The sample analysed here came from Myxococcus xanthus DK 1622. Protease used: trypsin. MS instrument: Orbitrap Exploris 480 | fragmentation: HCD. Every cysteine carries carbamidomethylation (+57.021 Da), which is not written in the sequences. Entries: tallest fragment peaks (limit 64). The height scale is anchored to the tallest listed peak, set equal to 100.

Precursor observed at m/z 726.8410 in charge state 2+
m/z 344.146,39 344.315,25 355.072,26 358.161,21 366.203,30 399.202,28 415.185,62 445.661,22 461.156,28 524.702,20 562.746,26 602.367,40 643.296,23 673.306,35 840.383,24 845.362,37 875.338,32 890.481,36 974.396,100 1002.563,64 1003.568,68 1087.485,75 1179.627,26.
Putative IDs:
1) VEDAVESDEIFSL, almost certain, 99%
Elemental formula: C63H97N13O26; Monoisotopic mass: 1451.6668 Da; Precursor mass error: +0.5 ppm; Source protein: DNA gyrase subunit B (gyrB, O33367); Residues: 778-790; Organism: Myxococcus xanthus; Cleavage: one end was not made by the enzyme
Peak identities:
m/z 344.146,39[b3+] 344.315,25[?] 355.072,26[?] 358.161,21[int DEI] 366.203,30[y3+] 399.202,28[?] 415.185,62[b4+] 445.661,22[?] 461.156,28[int ESDE] 524.702,20[?] 562.746,26[?] 602.367,40[?] 643.296,23[b6+] 673.306,35[?] 840.383,24[?] 845.362,37[b8+] 875.338,32[?] 890.481,36[?] 974.396,100[b9+] 1002.563,64[?] 1003.568,68[?] 1087.485,75[b10+] 1179.627,26[?].